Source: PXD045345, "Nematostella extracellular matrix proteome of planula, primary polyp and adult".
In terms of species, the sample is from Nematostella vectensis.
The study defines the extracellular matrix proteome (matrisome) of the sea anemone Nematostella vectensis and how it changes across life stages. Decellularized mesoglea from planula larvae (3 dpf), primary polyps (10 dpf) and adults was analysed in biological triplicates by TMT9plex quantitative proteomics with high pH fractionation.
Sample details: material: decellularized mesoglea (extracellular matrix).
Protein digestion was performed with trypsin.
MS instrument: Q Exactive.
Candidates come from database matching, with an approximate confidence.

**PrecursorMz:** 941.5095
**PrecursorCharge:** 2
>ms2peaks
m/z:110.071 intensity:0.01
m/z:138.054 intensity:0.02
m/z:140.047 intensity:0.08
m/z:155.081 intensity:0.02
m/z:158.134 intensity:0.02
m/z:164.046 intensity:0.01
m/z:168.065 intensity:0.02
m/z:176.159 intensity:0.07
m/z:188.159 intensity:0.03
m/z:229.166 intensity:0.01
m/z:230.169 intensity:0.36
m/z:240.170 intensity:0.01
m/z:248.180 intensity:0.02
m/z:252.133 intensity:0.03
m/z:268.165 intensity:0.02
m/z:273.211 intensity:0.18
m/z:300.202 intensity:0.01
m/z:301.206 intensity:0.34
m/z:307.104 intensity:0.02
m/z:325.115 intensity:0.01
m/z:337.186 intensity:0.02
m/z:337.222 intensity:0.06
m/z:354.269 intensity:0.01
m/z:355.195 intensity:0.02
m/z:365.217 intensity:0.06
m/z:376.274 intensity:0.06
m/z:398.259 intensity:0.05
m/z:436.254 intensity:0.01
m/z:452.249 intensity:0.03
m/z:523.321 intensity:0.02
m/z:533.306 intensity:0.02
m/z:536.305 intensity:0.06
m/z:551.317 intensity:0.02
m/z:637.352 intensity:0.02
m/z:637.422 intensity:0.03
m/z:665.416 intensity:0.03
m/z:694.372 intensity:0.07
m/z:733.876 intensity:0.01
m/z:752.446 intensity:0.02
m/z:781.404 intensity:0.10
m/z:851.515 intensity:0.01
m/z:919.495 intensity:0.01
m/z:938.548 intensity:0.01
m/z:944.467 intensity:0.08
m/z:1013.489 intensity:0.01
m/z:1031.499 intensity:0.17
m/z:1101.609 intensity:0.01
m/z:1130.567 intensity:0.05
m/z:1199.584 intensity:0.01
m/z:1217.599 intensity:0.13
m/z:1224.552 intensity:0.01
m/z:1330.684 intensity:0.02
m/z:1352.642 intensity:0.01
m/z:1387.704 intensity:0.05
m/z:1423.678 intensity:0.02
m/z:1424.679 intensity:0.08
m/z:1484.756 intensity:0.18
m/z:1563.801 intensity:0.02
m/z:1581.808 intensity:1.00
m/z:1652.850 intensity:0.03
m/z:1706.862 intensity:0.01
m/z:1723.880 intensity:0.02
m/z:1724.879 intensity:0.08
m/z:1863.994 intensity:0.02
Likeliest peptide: [+229.1629]-APPGISVSYSGTC[+57.0215]K[+229.1629] (prob. 99%)
Modifications: a TMT 6/10/11-plex tag on the N-terminus, carbamidomethylation on C13 and a TMT 6/10/11-plex tag on K14; Chemical formula: C77[13C]8H138N18[15N]2O25S; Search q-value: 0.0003; Source protein: Integrin beta (NEMVEDRAFT_v1g91193, A7RRW0); Observed mass: 1881.004 Da; Residues the ladder does not order: none
Ions assigned: int PG = 155.081, whole tag = 230.169, int PPG = 252.133, int PGI = 268.165, a1 = 273.211, b1 = 301.206, int PGIS = 355.195, int PPGI = 365.217, y1 = 376.274, b2 = 398.259, int PPGIS = 452.249, y2 = 536.305, int PPGISV = 551.317, y3 = 637.352, a5 = 637.422, b5 = 665.416, y4 = 694.372, y12-H2O²⁺ = 733.876, b6 = 752.446, y5 = 781.404, b7 = 851.515, b8 = 938.548, y6 = 944.467, y7-H2O = 1013.489, y7 = 1031.499, b9 = 1101.609, y8 = 1130.567, y9-H2O = 1199.584, y9 = 1217.599, y10 = 1330.684, y11 = 1387.704, y12 = 1484.756, y13-H2O = 1563.801, y13 = 1581.808